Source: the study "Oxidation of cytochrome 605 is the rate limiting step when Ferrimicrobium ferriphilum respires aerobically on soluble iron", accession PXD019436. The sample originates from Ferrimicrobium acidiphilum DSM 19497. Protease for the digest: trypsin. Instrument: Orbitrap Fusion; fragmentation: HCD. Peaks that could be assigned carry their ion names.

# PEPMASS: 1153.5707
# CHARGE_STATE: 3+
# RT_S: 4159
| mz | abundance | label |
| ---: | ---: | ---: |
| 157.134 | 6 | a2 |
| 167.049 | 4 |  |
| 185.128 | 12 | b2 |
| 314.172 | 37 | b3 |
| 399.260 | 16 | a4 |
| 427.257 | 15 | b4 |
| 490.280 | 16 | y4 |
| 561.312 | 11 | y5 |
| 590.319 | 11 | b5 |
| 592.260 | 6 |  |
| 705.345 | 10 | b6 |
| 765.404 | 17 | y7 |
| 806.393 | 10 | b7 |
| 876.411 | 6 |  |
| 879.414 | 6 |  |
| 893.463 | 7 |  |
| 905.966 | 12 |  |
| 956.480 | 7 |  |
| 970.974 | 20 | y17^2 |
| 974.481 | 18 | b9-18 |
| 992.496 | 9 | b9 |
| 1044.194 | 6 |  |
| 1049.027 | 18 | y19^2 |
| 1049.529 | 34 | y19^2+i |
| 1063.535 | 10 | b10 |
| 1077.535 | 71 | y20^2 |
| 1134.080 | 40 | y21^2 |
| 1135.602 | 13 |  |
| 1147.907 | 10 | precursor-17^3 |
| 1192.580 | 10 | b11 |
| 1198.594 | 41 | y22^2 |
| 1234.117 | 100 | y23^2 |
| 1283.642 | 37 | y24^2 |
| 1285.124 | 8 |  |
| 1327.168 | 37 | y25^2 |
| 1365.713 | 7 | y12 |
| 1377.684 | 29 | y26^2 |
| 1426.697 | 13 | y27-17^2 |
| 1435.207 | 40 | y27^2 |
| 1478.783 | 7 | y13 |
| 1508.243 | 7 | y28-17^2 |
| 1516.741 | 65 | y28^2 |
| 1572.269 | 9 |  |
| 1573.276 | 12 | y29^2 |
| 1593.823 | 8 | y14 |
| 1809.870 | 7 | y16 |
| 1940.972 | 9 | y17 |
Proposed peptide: LAEIYDTSVAELGGVMSEDLTEELKGFAPAFR [0.99]
Modifications: none; Calculated monoisotopic mass: 3457.6963 Da; Error: -1.7 ppm; Intensity explained: 91%; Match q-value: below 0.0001; Protein's organism: Ferrimicrobium acidiphilum